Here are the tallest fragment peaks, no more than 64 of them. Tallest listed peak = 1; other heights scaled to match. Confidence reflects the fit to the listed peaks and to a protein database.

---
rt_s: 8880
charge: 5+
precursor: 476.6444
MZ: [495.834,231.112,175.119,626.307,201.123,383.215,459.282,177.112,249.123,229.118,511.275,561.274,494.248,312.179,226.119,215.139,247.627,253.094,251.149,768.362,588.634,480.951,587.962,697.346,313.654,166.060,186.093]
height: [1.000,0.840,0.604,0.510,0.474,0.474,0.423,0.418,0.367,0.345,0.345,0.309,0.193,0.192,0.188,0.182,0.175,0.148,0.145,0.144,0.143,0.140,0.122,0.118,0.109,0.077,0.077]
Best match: EFVEIHDLFKPQQAADQAHR (fairly confident)
PTMs: none
Mass error: +3.7 ppm
Intensity explained: 60%
Measured neutral mass: 2378.186 Da
Fragment matches:
m/z 175.119: y1
m/z 626.307: y5
m/z 201.123: internal VE-CO
m/z 383.215: y3
m/z 249.123: a2
m/z 229.118: internal VE
m/z 511.275: y4
m/z 561.274: y10++
m/z 494.248: y4-NH3
m/z 312.179: y2
m/z 226.119: internal PQ
m/z 247.627: y4-NH3++
m/z 253.094: internal HD
m/z 251.149: internal IH
m/z 768.362: y7
m/z 587.962: y15+++
m/z 697.346: y6
m/z 313.654: y5++

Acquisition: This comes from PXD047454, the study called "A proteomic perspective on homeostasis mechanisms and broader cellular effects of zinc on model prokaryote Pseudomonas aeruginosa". The sample was prepared from Pseudomonas aeruginosa PAO1. Experimental condition: material: cells; medium: M9 minimal medium; time: 16 h (mid-log phase). The digest was prepared with trypsin. Which instrument? Q Exactive.